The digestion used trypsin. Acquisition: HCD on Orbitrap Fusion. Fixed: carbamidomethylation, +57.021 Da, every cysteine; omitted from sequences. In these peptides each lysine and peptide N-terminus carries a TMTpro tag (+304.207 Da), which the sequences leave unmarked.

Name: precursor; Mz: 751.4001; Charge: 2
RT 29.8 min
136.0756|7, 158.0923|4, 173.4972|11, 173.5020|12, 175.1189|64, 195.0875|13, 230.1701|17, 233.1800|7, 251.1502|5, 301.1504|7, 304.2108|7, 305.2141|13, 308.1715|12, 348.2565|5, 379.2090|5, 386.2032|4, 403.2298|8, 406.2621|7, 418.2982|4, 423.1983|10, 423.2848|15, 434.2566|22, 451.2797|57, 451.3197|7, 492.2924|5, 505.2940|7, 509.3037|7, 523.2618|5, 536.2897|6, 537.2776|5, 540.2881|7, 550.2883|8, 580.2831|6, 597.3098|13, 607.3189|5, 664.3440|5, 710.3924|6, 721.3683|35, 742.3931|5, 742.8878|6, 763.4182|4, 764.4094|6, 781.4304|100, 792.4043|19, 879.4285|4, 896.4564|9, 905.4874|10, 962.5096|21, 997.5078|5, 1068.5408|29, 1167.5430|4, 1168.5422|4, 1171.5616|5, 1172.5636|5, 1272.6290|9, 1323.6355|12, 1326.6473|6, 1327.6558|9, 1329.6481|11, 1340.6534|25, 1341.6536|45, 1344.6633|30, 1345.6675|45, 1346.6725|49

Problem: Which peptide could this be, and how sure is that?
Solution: EATDAIGHLDR (prob. 99%)

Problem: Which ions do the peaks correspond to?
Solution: y(1) = 175.1189; y(3) = 403.2298; y(4) = 540.2881; y(5) = 597.3098; y(6) = 710.3924; y(7) = 781.4304; y(8) = 896.4564; y(9) = 997.5078; y(10) = 1068.5408; b(1) = 434.2566; b(2) = 505.2940; b(4) = 721.3683; b(5) = 792.4043; b(6) = 905.4874; b(7) = 962.5096; b(8)^2+ = 550.2883; b(10)^2+ = 664.3440; y(1)-NH3 = 158.0923; y(3)-NH3 = 386.2032; y(4)-NH3 = 523.2618; y(5)-NH3 = 580.2831; y(7)-H2O = 763.4182; y(7)-NH3 = 764.4094; y(8)-NH3 = 879.4285; a(1) = 406.2621; parent-H2O^2+ = 742.3931; parent-NH3^2+ = 742.8878; int GH = 195.0875; int HL = 251.1502; int IGH = 308.1715; int AIGH = 379.2090; int GHLD = 423.1983; tag ion = 305.2141

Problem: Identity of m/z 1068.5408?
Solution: The peak at m/z 1068.5408 is assigned to y(10), which represents the last 10 residues (ATDAIGHLDR), charge 1+.